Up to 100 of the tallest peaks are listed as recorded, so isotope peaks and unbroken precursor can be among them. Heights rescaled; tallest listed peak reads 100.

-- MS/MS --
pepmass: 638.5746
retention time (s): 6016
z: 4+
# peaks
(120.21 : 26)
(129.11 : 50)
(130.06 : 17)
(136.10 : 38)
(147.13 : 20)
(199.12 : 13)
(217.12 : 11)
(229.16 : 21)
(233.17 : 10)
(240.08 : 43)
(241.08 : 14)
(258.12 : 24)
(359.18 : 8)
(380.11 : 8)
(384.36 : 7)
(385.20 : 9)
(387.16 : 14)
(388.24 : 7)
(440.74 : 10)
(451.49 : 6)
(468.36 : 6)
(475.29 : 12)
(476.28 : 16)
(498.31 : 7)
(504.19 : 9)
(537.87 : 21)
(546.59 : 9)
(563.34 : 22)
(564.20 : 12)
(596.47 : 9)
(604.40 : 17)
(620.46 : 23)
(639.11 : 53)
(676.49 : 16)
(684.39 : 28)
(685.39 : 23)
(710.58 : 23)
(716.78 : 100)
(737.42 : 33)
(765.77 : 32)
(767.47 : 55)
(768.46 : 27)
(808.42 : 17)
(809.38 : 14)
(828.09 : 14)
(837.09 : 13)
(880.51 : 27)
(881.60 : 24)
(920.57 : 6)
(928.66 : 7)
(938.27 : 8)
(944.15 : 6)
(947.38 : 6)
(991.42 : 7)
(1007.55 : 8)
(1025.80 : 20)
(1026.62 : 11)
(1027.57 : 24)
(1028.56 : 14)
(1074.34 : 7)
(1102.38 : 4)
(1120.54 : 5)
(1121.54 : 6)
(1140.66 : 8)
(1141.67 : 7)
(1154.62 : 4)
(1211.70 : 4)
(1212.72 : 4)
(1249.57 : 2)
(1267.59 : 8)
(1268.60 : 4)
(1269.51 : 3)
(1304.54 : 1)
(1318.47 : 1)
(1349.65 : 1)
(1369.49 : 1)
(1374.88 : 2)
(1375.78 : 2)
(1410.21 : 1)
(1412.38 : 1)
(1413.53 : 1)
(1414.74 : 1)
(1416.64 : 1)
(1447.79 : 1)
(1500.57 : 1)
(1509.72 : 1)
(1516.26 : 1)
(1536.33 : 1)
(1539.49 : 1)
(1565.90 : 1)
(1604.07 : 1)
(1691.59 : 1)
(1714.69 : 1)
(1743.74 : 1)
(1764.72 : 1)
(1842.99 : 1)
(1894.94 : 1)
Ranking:
* EQFPGTEMEKYALFIYESLKK (0.99)
Elemental formula: C119H179N25O35S; Precursor mass error: -0.9 ppm; Cleavages seen: 12 of 20; Organism: Mus musculus
Marked peaks: 147.13 = y1, 475.29 = y4, 604.40 = y5, 767.47 = y6, 384.36 = y6 2+, 880.51 = y7, 440.74 = y7 2+, 1027.57 = y8, 1140.66 = y9, 1374.88 = y11, 1025.80 = y17 2+, 684.39 = y17 3+, 1074.34 = y18 2+, 716.78 = y18 3+, 765.77 = y19 3+, 258.12 = b2, 920.57 = b8, 129.11 = y1-H2O, 240.08 = b2-H2O, 387.16 = b3-H2O, 120.21 = imm(F), 136.10 = imm(Y), 768.46 = y6 isotope, 1028.56 = y8 isotope, 1141.67 = y9 isotope, 1375.78 = y11 isotope

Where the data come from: Taxonomy: Mus musculus. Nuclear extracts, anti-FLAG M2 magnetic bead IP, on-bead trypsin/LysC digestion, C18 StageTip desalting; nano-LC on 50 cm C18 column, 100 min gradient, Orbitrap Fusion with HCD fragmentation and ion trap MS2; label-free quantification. Recorded for this sample: strain: TX1072 female embryonic stem cell line or derived clone; material: embryonic stem cell nuclear extract; extract: anti-FLAG immunoprecipitation, on-bead digest. Enzymatic digestion was performed using trypsin. The spectra come from Orbitrap Fusion, and fragmentation was by HCD. Expect fragment mass errors of up to 0.5 m/z.